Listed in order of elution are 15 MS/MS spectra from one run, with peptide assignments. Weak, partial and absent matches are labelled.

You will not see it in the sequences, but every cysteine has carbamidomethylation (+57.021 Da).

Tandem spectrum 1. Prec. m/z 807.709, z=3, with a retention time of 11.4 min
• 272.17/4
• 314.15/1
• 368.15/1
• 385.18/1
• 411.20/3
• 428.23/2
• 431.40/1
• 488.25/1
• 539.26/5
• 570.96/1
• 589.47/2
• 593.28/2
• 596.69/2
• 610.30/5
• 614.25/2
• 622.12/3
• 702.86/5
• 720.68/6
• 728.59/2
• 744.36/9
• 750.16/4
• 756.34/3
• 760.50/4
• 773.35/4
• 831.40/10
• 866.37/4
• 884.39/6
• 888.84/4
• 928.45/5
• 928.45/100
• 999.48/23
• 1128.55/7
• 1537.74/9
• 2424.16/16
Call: AAGGQGGDAAQPGAGQQAPSGGAASEPR, probability 0.90
PTMs: none | Elemental formula: C96H153N35O39 | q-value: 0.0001 | Protein's organism: Chlamydomonas reinhardtii
Fragment matches:
272.17: y2
314.15: internal GQQ
368.15: b5-NH3
385.18: b5
411.20: internal PGAGQ
488.25: y4
539.26: internal PGAGQQ
614.25: b8
744.36: y8
831.40: y9
866.37: b11-H2O
884.39: b11
928.45: y10
999.48: y11
1537.74: y17

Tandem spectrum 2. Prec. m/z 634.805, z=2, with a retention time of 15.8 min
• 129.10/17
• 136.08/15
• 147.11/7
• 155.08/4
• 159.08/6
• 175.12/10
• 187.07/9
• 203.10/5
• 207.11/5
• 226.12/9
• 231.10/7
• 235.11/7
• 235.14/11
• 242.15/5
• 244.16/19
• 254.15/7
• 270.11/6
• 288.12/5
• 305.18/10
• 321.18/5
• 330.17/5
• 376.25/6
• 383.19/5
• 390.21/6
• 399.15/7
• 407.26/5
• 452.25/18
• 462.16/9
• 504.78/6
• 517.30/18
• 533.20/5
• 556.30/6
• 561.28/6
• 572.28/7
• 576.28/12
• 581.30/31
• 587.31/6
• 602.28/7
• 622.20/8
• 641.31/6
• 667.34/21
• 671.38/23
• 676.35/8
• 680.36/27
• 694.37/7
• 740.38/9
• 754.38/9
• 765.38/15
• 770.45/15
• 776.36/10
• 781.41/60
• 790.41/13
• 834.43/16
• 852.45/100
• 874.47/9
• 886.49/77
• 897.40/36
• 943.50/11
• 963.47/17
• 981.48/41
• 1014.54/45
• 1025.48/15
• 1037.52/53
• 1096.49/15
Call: GETEATVEFTGK, probability 0.99
PTMs: none | Elemental formula: C54H85N13O22 | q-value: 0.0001
Fragment matches:
129.10: y1-H2O
147.11: y1
159.08: a2
187.07: b2
270.11: b3-H2O
288.12: b3
305.18: y3
330.17: internal TVE
399.15: b4-H2O
452.25: y4
581.30: y5
680.36: y6
781.41: y7
834.43: y8-H2O
852.45: y8
963.47: y9-H2O
Apparently also in the isolation window: AVAQDDYLSER, charge 2, m/z 633.80; its peaks: y1 175.12, b3 242.15, y5 667.34, y7 897.40, y9 1096.49

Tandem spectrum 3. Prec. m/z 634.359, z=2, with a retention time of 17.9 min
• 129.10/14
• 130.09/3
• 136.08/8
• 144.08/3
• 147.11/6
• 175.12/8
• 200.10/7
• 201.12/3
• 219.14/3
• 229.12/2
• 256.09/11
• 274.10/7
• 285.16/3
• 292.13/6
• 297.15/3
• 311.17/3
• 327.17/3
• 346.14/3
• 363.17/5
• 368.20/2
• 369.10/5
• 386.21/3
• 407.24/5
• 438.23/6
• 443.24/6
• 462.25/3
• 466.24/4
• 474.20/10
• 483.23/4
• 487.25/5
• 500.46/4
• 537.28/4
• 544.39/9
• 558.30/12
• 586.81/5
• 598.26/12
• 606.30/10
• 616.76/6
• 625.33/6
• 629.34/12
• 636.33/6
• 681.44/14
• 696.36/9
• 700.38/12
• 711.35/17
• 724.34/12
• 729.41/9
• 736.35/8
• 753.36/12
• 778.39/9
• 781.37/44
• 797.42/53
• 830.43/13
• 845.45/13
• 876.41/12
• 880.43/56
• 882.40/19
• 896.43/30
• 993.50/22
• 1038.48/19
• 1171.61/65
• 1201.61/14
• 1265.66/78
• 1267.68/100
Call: [Gln->pyro-Glu]-QAYQLHGVLKK, probability 0.99
PTMs: cyclisation to pyroglutamate on the N-terminus | Elemental formula: C59H94N16O15 | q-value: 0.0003
Fragment matches:
129.10: y1-H2O
130.09: y1-NH3
136.08: immonium Y
147.11: y1
346.14: b3
363.17: internal AYQ
407.24: internal LHGV
474.20: b4
544.39: y5
681.44: y6
724.34: b6
781.37: b7
880.43: b8
993.50: b9
Apparently also in the isolation window: DSAVNAICYGAK, charge 2, m/z 634.80; its peaks: b3 274.10, y4 438.23, y5 598.26, y6 711.35, y8 896.43

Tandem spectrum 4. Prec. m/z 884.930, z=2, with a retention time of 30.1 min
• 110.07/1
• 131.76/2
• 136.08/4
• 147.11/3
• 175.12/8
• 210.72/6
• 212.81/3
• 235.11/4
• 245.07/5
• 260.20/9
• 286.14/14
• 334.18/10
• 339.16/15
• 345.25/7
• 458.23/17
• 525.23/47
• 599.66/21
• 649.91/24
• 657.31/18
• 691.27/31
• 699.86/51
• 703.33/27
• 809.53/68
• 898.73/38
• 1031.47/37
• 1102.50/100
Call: AYVYAVAAAADSGTPADR, probability 0.90
PTMs: none | Elemental formula: C77H117N21O27 | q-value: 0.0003 | Protein's organism: Chlamydomonas reinhardtii
Fragment matches:
136.08: immonium Y
175.12: y1
235.11: b2
334.18: b3
458.23: y4
703.33: y7
1031.47: y11
1102.50: y12

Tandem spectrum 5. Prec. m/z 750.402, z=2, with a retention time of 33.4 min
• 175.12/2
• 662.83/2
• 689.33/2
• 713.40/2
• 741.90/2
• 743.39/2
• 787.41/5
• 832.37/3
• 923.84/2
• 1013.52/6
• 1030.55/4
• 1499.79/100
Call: INLESRPWISER, probability 0.90
PTMs: none | Elemental formula: C66H106N20O20 | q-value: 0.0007 | Protein's organism: Chlamydomonas reinhardtii
Fragment matches:
175.12: y1
713.40: b6
741.90: precursor-NH3++
787.41: y6
1013.52: y8-NH3
1030.55: y8

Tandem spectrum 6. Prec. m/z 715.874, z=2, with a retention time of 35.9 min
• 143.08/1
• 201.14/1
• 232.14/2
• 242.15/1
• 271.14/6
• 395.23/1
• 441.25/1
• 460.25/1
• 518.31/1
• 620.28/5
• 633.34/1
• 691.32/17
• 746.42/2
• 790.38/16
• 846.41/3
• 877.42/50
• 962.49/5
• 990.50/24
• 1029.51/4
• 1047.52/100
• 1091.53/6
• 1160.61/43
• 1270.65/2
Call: AAQLGLSVACVEGR, probability 0.99
PTMs: only the fixed ones | Elemental formula: C59H103N19O20S | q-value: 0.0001 | Protein's organism: Chlamydomonas reinhardtii
Fragment matches:
143.08: b2
232.14: y2
242.15: internal QL
271.14: b3
441.25: b5
460.25: y4
620.28: y5
691.32: y6
790.38: y7
877.42: y8
990.50: y9
1029.51: y10-H2O
1047.52: y10
1160.61: y11
1270.65: y12-H2O

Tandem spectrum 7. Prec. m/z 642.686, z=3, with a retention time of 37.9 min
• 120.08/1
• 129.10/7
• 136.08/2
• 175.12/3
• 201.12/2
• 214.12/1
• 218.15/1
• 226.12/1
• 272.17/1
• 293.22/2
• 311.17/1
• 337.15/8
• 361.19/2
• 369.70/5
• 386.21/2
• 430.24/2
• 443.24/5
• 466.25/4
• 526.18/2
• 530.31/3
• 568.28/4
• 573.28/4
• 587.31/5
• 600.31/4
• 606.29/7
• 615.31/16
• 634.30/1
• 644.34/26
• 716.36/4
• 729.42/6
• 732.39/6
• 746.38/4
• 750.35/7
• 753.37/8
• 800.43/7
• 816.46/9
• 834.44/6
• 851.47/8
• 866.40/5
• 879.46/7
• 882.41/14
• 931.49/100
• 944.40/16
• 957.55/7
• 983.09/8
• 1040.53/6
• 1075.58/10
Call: KGGTSHLGLPVFNTVAEAK, probability 0.90
PTMs: none | Elemental formula: C86H140N24O26 | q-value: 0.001 | Protein's organism: Chlamydomonas reinhardtii
Fragment matches:
120.08: immonium F
129.10: y1-H2O
201.12: y2-NH3
218.15: y2
226.12: b3-NH3
361.19: b8-NH3++
369.70: b8++
386.21: internal NTVA
466.25: b10-NH3++
568.28: b6
732.39: y7
834.44: b9-NH3
851.47: b9
879.46: y8
931.49: b10-NH3
1075.58: y10

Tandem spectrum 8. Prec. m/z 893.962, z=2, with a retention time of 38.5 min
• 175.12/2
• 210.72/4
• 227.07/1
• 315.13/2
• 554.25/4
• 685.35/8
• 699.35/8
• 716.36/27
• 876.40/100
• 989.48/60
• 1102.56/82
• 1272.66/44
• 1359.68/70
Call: IGADASGLLICPSQQTR, probability 0.90
PTMs: only the fixed ones | Elemental formula: C74H127N23O26S | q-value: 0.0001 | Protein's organism: Chlamydomonas reinhardtii
Fragment matches:
175.12: y1
315.13: internal GADA
554.25: b7-H2O
685.35: b8
699.35: y6-NH3
716.36: y6
876.40: y7
989.48: y8
1102.56: y9
1272.66: y11

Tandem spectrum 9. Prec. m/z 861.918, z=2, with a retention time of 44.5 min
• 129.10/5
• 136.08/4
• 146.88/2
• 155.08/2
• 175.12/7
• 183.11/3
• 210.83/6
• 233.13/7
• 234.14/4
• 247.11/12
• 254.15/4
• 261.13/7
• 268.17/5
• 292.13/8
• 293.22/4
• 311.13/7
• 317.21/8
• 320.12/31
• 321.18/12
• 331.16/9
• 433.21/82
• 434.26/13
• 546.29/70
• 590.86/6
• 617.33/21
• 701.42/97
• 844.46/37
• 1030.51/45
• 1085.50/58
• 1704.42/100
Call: VM[Oxidation]LDM[Oxidation]ADDVPGIISSK, probability 0.90
PTMs: oxidation on M2 and oxidation on M5 | Elemental formula: C72H123N17O27S2 | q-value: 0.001 | Protein's organism: Chlamydomonas reinhardtii
Fragment matches:
129.10: y1-H2O
183.11: b2-CH4SO
234.14: y2
247.11: b2
254.15: internal VPG
268.17: internal PGI
321.18: y3
434.26: y4
701.42: y7

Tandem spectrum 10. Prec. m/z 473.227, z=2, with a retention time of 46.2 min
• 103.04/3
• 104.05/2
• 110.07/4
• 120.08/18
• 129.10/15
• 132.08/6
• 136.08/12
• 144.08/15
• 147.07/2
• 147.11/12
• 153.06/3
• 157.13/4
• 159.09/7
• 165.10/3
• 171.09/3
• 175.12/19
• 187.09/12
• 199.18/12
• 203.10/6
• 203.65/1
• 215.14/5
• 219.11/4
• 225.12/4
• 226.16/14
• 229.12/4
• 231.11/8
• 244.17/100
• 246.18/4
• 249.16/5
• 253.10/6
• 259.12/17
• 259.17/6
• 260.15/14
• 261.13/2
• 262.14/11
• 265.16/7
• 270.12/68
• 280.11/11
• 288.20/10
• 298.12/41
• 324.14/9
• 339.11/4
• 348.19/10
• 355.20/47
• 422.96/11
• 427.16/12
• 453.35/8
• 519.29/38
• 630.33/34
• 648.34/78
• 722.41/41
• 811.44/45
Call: [Gln->pyro-Glu]-QWEFQPK, probability 0.95
PTMs: cyclisation to pyroglutamate on the N-terminus | Elemental formula: C46H60N10O12 | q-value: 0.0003 | Protein's organism: Chlamydomonas reinhardtii
Fragment matches:
120.08: immonium F
129.10: y1-H2O
147.11: y1
159.09: immonium W
226.16: y2-H2O
244.17: y2
260.15: y4++
270.12: a2
280.11: b2-H2O
298.12: b2
355.20: y3-NH3
427.16: b3
519.29: y4
630.33: y5-H2O
648.34: y5

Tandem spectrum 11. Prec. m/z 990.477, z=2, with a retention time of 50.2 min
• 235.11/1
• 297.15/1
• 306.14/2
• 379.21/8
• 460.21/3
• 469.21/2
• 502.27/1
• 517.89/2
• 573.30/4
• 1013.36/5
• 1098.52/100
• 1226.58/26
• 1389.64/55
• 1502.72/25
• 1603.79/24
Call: YAAATLYQPGVTYSDGFR, probability 0.90
PTMs: none | Elemental formula: C91H130N22O28 | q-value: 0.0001 | Protein's organism: Chlamydomonas reinhardtii
Fragment matches:
235.11: b2
306.14: b3
379.21: y3
460.21: b5-H2O
502.27: internal LYQP
573.30: b6-H2O
1098.52: y10
1226.58: y11
1389.64: y12
1502.72: y13
1603.79: y14

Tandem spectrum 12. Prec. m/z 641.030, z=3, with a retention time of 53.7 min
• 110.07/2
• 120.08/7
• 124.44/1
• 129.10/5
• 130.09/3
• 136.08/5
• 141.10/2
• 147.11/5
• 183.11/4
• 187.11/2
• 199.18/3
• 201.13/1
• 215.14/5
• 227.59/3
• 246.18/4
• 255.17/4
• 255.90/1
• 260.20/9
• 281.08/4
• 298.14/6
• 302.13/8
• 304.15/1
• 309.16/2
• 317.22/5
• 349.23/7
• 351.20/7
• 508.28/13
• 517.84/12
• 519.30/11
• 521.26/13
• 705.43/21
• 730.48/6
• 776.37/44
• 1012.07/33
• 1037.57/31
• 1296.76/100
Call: [Gln->pyro-Glu]-QVSVDLPDQKGRLEILK, probability 0.90
PTMs: cyclisation to pyroglutamate on the N-terminus | Elemental formula: C85H145N23O27 | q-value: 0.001 | Protein's organism: Chlamydomonas reinhardtii
Fragment matches:
129.10: y1-H2O
130.09: y1-NH3
147.11: y1
183.11: a2
260.20: y2
298.14: b3
302.13: internal SVD
705.43: y12++
1296.76: y11

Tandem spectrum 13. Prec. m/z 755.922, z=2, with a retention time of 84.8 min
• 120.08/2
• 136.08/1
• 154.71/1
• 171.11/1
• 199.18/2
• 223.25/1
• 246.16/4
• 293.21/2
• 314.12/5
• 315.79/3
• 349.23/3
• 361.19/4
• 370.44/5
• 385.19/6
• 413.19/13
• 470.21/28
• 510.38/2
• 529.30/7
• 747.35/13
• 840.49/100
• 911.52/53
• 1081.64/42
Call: CVAVGLAPLTPGLSR, probability 0.60; else something else, probability 0.40
Fragment matches:
171.11: internal VA
840.49: y8
911.52: y9
1081.64: y11

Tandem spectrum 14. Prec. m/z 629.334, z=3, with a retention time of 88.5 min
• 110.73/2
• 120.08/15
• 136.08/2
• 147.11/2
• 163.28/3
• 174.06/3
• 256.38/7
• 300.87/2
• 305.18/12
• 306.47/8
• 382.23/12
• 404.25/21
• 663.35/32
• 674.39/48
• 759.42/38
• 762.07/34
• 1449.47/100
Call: LAM[Oxidation]LAFVGFVM[Oxidation]AAQVTGK, probability 0.90
PTMs: oxidation on M3 and oxidation on M11 | Elemental formula: C86H140N20O23S2 | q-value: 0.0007 | Protein's organism: Chlamydomonas reinhardtii
Fragment matches:
120.08: immonium F
147.11: y1
305.18: y3
404.25: y4
663.35: b6
674.39: y7

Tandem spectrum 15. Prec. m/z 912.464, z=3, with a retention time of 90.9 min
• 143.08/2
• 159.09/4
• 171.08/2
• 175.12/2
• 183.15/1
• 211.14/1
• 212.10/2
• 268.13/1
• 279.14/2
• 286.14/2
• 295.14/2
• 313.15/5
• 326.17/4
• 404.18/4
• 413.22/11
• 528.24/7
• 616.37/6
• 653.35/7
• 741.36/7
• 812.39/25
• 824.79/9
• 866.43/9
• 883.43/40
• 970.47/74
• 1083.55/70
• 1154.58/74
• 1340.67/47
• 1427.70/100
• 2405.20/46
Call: AASTPLDGPSLANLSWALSAANVDHTR, probability 0.99
PTMs: none | Elemental formula: C118H187N35O40 | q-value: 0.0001 | Protein's organism: Chlamydomonas reinhardtii
Fragment matches:
143.08: b2
159.09: immonium W
175.12: y1
183.15: internal PL-CO
211.14: internal PL
212.10: b3-H2O
268.13: internal STP-H2O
286.14: internal STP
313.15: b4-H2O
326.17: internal PLD
413.22: y3
528.24: y4
741.36: y6
812.39: y7
866.43: y8-NH3
883.43: y8
970.47: y9
1083.55: y10
1154.58: y11
1340.67: y12
1427.70: y13
2405.20: y23

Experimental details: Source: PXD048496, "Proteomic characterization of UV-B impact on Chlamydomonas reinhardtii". Sample origin: Chlamydomonas reinhardtii. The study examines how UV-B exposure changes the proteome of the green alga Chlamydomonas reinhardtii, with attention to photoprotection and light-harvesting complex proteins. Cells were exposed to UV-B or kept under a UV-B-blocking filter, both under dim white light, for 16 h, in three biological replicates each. Sample details: material: cells, membrane-enriched pellet; treatment: UV-B; time: 16 h; medium: High Salt Medium. Proteolysis: trypsin. What were the spectra measured on? Q Exactive HF.